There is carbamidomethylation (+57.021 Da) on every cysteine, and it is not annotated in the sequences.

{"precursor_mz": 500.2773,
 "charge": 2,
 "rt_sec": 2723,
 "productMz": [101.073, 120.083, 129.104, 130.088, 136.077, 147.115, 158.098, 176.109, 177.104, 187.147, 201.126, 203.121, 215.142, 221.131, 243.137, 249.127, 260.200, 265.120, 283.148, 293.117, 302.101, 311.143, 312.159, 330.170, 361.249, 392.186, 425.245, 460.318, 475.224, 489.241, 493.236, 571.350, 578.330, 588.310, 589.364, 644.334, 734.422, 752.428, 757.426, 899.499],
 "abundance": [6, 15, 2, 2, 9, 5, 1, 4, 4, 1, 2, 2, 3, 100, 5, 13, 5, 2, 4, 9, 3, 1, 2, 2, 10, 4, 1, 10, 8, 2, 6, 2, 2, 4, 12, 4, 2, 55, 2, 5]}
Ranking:
1) IEIPLDDGK	probable, 90%
Calculated monoisotopic mass: 998.5284 Da
Precursor mass error: +11.6 ppm
Bonds covered: 3 of 8
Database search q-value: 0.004
From protein: Ribosome biogenesis GTPase YqeH (yqeH, A0AAW9JXT8)
Position in protein: 215-223
Organism: Carnobacterium maltaromaticum
Order not shown by the fragments: I1-E2, P4-G8
Fragment ions: 147.115 y1+, 243.137 b2+, 644.334 y6+, 215.142 a2+, 130.088 y1-NH3+, 129.104 y1-H2O+

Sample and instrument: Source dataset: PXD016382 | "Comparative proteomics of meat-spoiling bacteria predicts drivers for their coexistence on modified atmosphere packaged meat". The sample: material: bacterial cells; medium: meat simulation medium; time: exponential growth phase. The digest was prepared with trypsin. The fragmentation method was HCD, and the measurements were made on Q Exactive HF-X.